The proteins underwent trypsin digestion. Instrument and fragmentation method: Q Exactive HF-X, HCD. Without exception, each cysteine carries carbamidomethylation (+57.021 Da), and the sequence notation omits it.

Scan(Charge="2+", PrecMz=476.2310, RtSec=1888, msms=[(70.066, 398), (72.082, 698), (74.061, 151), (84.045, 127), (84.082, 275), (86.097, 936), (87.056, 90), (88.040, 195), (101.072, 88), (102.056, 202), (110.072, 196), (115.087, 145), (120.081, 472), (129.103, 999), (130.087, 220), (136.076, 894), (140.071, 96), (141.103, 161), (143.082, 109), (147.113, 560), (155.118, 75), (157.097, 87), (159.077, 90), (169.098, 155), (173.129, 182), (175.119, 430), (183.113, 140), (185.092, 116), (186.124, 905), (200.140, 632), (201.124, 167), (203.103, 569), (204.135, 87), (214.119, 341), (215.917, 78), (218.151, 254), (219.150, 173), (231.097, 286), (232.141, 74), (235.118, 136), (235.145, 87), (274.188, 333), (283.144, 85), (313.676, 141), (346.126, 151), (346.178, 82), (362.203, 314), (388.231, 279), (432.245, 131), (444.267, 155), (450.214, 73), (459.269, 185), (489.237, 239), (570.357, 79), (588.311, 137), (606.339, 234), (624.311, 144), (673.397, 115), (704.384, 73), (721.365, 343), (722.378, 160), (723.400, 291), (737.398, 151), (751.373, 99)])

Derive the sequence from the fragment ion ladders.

The 2+ precursor ion, m/z 476.2310, has neutral mass 950.447 Da.

y series, reading in from the C-terminus, initial value water plus a proton (19.018):
y1 175.119: +156.101 = R
y(n) 388.231: +213.112 = a gap that could be G + R, or N + V
y(n) 459.269: +71.038 = A
y(n) 606.339: +147.070 = F
y(n) 721.365: +115.026 = D
From the last y ion up to MH+: 230.09 = a gap that could be E + T, or M + V

b ladder from the N-terminus, baseline proton = 1.007:
b2 231.097: +230.090 = a gap that could be E + T, or M + V
b3 346.126: +115.029 = D

Result: (230.090 Da)DFA(213.112 Da)R, incomplete where a mass is shown.

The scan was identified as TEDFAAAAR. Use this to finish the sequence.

TE accounts for the 230.090 gap (calc. 230.090).
AAA accounts for the 213.112 gap (calc. 213.111).
Its calculated mass is 950.446 Da, and the precursor gives 950.447.

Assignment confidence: almost certain, 99%
Peak annotations: 74.061 a(1), 84.045 immonium E-H2O, 88.040 immonium D, 102.056 immonium E, 120.081 immonium F, 175.119 y(1), 203.103 a(2), 231.097 b(2), 346.126 b(3), 388.231 y(4), 459.269 y(5), 606.339 y(6), 721.365 y(7)